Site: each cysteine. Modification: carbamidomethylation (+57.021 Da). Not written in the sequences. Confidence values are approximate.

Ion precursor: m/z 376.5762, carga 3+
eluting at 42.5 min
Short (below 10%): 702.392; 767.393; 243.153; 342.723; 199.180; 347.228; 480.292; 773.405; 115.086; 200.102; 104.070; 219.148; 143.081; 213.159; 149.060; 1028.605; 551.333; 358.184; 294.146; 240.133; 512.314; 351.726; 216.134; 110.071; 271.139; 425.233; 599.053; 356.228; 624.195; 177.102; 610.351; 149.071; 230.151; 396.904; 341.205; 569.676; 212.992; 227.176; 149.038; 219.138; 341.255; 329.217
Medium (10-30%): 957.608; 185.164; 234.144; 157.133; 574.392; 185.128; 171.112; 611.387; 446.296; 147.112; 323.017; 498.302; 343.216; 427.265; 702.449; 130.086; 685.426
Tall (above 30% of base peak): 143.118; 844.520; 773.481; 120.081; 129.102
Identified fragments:
147.112  y1 +K
234.144  y2 +S
347.228  y3 +I
446.296  y4 +V
574.392  y5 +K
702.449  y6 +Q
351.726  y6^2+
773.481  y7 +A
844.520  y8 +A
957.608  y9 +L
171.112  b2 +GL
129.102  y1-H2O
130.086  y1-NH3
216.134  y2-H2O
329.217  y3-H2O
685.426  y6-NH3
342.723  y6-H2O^2+
343.216  y6-NH3^2+
143.118  a2
115.086  internal-AA-CO
143.081  internal-AA
157.133  internal-LA-CO
185.128  internal-LA
185.164  internal-VI-CO
199.180  internal-LL-CO
200.102  internal-AQ
213.159  internal-VI
227.176  internal-LL
271.139  internal-AAQ
341.255  internal-KVI
356.228  internal-QKV
427.265  internal-AQKV
Possible identities:
1. GLLAAQKVISK | very high
Elemental formula: C51H94N14O14; Precursor mass error: -0.6 ppm; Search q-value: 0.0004; Species: Homo sapiens; Measured neutral mass: 1126.707 Da; Stretches of unproven order: G1-L2

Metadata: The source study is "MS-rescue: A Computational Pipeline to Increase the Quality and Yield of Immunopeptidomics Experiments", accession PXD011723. The sample was sourced from Homo sapiens. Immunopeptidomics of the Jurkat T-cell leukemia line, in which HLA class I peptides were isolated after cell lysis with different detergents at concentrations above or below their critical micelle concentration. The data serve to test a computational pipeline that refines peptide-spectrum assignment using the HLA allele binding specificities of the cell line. Detergent lysis, W6/32 anti-HLA class I immunoprecipitation, acid elution, reversed-phase prefractionation pooled into two fractions (odd/even), nano-UPLC-MS/MS on Orbitrap Fusion Lumos, unspecific cleavage, label-free. No digest: the peptides were measured without adding a protease. Measured on Orbitrap Fusion Lumos.